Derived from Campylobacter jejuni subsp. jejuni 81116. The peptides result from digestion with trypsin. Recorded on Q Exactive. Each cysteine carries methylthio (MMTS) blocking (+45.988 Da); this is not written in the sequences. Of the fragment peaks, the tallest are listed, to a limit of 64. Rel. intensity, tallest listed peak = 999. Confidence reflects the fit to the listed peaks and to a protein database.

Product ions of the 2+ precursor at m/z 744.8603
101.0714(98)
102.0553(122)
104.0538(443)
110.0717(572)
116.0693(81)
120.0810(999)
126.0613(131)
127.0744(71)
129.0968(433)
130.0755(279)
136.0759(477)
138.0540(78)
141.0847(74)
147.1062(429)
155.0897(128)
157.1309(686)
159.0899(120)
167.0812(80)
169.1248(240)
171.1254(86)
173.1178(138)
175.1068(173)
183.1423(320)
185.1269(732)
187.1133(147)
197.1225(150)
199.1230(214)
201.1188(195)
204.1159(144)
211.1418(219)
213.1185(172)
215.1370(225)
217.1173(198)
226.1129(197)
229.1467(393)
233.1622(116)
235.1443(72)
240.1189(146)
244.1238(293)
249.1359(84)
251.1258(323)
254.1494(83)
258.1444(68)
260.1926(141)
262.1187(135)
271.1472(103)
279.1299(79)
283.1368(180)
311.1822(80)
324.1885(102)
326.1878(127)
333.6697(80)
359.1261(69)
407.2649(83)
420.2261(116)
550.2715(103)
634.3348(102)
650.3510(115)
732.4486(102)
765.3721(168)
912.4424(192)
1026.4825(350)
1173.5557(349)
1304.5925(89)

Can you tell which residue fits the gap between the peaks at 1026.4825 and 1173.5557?
The separation is 147.0732, consistent with phenylalanine (F) at residue mass 147.0684.

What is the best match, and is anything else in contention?
1. ALMFNFDNEFLK (0.99)

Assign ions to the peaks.
102.0553 [Imm-E], 104.0538 [Imm-M], 120.0810 [Imm-F], 157.1309 [a2], 185.1269 [b2], 260.1926 [y2], 407.2649 [y3], 650.3510 [y5], 765.3721 [y6], 912.4424 [y7], 1026.4825 [y8], 1173.5557 [y9], 1304.5925 [y10]

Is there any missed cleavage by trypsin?
No.

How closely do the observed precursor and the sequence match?
Referenced to the computed m/z of 744.8632, the error is -3.9 ppm.

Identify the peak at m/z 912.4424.
m/z: 912.4424 | Ion: y7 | Description: the last 7 residues (FDNEFLK), charge 1+

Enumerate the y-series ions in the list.
y2, y3, y5, y6, y7, y8, y9 and y10.